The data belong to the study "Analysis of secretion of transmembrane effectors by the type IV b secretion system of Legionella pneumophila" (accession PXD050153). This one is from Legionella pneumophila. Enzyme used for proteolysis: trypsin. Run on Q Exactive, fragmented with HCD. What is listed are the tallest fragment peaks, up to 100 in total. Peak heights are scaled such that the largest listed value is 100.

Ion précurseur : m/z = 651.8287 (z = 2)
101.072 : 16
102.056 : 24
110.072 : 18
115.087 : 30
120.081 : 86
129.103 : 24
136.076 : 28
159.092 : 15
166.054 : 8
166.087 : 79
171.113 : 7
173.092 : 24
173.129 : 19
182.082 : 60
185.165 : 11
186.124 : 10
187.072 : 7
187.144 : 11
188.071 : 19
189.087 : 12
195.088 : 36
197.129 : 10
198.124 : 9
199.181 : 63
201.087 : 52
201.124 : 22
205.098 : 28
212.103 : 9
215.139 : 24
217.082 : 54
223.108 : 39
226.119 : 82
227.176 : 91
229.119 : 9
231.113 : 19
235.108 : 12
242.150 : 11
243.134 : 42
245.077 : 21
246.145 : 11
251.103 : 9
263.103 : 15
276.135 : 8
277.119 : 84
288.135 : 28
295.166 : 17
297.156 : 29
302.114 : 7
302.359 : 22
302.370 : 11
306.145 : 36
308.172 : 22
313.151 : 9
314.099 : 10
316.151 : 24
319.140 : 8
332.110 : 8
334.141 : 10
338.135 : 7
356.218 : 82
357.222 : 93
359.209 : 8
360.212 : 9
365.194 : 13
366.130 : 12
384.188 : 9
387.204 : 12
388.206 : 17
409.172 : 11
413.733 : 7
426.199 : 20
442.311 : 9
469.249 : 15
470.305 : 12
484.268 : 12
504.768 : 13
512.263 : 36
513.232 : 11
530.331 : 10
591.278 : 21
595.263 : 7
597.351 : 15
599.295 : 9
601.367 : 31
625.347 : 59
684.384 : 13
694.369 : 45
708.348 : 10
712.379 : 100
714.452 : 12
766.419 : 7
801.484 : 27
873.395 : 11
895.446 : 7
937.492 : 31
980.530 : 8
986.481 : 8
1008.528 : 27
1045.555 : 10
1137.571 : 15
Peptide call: GHIGFISPQAEF
Confidence: 0.99
Next best: n/a
PTMs: none
Chemical formula: C61H87N15O17
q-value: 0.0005
Marked peaks:
m/z 166.09: y1 +F
m/z 591.28: y5
m/z 195.09: b2 +GH
m/z 308.17: b3 +I
m/z 365.19: b4 +G
m/z 512.26: b5 +F
m/z 625.35: b6 +I
m/z 712.38: b7 +S
m/z 937.49: b9 +PQ
m/z 469.25: b9(2+)
m/z 1008.53: b10 +A
m/z 504.77: b10(2+)
m/z 1137.57: b11 +E
m/z 277.12: y2-18
m/z 694.37: b7-18
m/z 484.27: a5
m/z 597.35: a6
m/z 684.38: a7
m/z 980.53: a10
m/z 297.16: int PQA
m/z 313.15: int SPQ
m/z 384.19: int SPQA
m/z 426.20: int PQAE
m/z 101.07: immonium Q
m/z 102.06: immonium E
m/z 110.07: immonium H
m/z 120.08: immonium F